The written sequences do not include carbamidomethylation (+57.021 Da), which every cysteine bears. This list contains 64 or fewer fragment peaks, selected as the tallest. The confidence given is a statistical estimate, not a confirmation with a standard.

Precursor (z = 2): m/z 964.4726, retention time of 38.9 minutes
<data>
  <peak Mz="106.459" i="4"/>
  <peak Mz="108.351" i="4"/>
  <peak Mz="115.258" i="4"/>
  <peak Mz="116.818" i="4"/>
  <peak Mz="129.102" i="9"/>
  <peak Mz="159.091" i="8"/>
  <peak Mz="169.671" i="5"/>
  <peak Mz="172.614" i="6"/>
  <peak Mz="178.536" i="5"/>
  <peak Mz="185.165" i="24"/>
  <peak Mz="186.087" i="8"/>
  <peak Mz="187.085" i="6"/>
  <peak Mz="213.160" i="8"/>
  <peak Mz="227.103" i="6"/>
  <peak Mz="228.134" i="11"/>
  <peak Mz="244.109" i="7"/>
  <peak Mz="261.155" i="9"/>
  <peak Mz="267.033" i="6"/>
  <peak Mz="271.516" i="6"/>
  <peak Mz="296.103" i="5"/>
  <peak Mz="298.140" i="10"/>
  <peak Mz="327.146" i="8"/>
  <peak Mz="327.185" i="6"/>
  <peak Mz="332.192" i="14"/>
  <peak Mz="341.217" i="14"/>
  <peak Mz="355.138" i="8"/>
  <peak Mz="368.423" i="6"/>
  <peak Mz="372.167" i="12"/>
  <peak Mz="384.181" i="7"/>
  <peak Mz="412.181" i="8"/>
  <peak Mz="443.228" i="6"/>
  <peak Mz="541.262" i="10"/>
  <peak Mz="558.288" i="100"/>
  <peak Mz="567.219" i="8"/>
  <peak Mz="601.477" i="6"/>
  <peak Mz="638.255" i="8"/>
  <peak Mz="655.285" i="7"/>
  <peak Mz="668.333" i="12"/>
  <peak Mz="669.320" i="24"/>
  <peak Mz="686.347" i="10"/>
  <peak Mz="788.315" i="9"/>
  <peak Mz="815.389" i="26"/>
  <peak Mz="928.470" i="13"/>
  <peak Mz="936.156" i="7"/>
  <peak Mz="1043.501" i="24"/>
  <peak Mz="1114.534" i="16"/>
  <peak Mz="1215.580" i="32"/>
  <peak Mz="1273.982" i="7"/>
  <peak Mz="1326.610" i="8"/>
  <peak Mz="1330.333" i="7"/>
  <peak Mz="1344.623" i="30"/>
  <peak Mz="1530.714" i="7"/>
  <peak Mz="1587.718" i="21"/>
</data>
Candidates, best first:
  LVQGWETADIEQPEANK: 99%
Mods: none
Calculated mass: 1926.9323 Da
Precursor error: -0.9 ppm
Intensity explained: 77%
Backbone bonds with an ion: 13 of 16
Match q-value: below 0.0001
From protein: Valine--tRNA ligase (valS, A0A2A6EC74)
Taxon: Prevotella intermedia
Neutral mass: 1926.931 Da
Peak annotations:
129.102,y1-H2O
159.091,W immonium
185.165,a2
186.087,int QG
213.160,b2
227.103,int PE
228.134,int VQ
244.109,int GW
261.155,y2
298.140,int PEA
332.192,y3
341.217,b3
372.167,int QGW
412.181,int PEAN
443.228,y4-H2O
541.262,y5-NH3
558.288,y5
668.333,y6-H2O
669.320,y6-NH3
686.347,y6
815.389,y7
928.470,y8
1043.501,y9
1114.534,y10
1215.580,y11
1326.610,y12-H2O
1344.623,y12
1530.714,y13
1587.718,y14

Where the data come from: The sample derives from Prevotella intermedia ATCC 25611 = DSM 20706. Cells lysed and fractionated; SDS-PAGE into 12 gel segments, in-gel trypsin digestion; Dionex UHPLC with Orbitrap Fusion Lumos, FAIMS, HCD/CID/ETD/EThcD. The sample: strain: ATCC 25611. Proteolysis: trypsin. The mass spectrometer was Orbitrap Fusion Lumos.